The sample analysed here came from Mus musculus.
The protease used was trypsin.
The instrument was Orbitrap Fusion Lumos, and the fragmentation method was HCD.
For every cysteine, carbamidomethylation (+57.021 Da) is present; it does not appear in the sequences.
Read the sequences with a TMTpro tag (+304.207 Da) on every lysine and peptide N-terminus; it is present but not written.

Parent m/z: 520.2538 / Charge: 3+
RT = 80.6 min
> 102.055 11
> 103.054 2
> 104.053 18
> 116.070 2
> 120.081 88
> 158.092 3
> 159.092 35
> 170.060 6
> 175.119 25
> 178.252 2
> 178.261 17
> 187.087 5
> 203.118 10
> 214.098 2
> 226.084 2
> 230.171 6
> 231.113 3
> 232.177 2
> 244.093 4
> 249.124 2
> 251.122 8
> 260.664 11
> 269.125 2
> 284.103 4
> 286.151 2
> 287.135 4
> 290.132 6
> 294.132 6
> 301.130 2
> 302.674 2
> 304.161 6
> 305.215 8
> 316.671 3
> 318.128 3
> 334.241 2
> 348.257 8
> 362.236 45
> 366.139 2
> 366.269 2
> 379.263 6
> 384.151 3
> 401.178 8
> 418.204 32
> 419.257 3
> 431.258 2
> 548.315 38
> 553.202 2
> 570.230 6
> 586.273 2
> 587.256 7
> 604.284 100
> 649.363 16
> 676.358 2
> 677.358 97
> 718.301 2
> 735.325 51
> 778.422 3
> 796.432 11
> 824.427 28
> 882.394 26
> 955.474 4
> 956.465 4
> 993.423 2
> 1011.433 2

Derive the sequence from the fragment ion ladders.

From precursor m/z 520.2538 and charge 3+, the neutral mass comes to 1557.740 Da.

y series read C-terminus first; origin at water plus a proton (19.018):
y1 175.119: +156.101 = R
y2 304.161: +129.042 = E
y3 418.204: +114.043 = N
y4 604.284: +186.080 = W
y5 735.325: +131.041 = M
y6 882.394: +147.069 = F
y7 1011.433: +129.039 = E
From the last y ion to the intact peptide (MH+): 547.31 = perhaps G + W, after taking off the terminal +304.21 (order unknown)

b ladder, starting at 1.007 for a proton, read from the N-terminus:
b1 362.236: +361.229 = G with the terminal +304.21
b2 548.315: +186.079 = W
b3 677.358: +129.043 = E
b4 824.427: +147.069 = F
b5 955.474: +131.047 = M

The peptide assignment is GWEFMWNER, for which the calculated mass is 1557.736 Da.

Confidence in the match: secure, 99%
Fragment matches: 175.119 is y_1+, 304.161 is y_2+, 418.204 is y_3+, 604.284 is y_4+, 735.325 is y_5+, 882.394 is y_6+, 1011.433 is y_7+, 362.236 is b_1+, 548.315 is b_2+, 677.358 is b_3+, 824.427 is b_4+, 955.474 is b_5+, 158.092 is y_1-NH3+, 286.151 is y_2-H2O+, 287.135 is y_2-NH3+, 401.178 is y_3-NH3+, 586.273 is y_4-H2O+, 587.256 is y_4-NH3+, 294.132 is y_4-NH3++, 718.301 is y_5-NH3+, 993.423 is y_7-H2O+, 334.241 is a_1+, 649.363 is a_3+, 796.432 is a_4+, 226.084 is internal-NE-H2O, 244.093 is internal-NE, 290.132 is internal-MW-CO, 301.130 is internal-WN, 318.128 is internal-MW, 102.055 is imm(E), 104.053 is imm(M), 120.081 is imm(F), 159.092 is imm(W), 305.215 is intact tag